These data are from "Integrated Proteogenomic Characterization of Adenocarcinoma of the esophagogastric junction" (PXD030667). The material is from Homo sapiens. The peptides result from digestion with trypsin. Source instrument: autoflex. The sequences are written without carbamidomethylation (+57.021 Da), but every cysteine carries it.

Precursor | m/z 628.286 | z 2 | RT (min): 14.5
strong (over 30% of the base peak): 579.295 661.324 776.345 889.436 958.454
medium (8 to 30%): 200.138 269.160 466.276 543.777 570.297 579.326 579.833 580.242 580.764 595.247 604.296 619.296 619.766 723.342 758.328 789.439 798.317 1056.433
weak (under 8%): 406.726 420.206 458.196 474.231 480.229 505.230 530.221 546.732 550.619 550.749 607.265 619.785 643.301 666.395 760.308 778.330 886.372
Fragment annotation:
| m/z | ion |
|---|---|
| 505.230 | y4 |
| 604.296 | y5 +V |
| 661.324 | y6 +G |
| 776.345 | y7 +D |
| 889.436 | y8 +L |
| 1056.433 | y9 +S[+79.9663] |
| 200.138 | b2 +AK |
| 595.247 | b5 +S[+79.9663]LD |
| 758.328 | y7-H2O |
| 958.454 | y9-H3PO4 |
| 543.777 | y10-H3PO4^2 |
| 269.160 | b3-H3PO4 |
| 579.295 | precursor-H3PO4^2 |
| 619.766 | precursor-NH3^2 |
Possible sequences:
  AKS[+79.9663]LDGVTNDR - 0.99
Modified residues: phosphorylation on S3; Chemical formula: C47H83N16O22P; Theoretical neutral mass: 1254.5605 Da; Matched intensity: 63%; Cleavages seen: 6 of 10; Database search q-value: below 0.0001; Source protein: 7-dehydrocholesterol reductase (DHCR7, Q9UBM7); Order taken from the database: A1-K2, T8-R11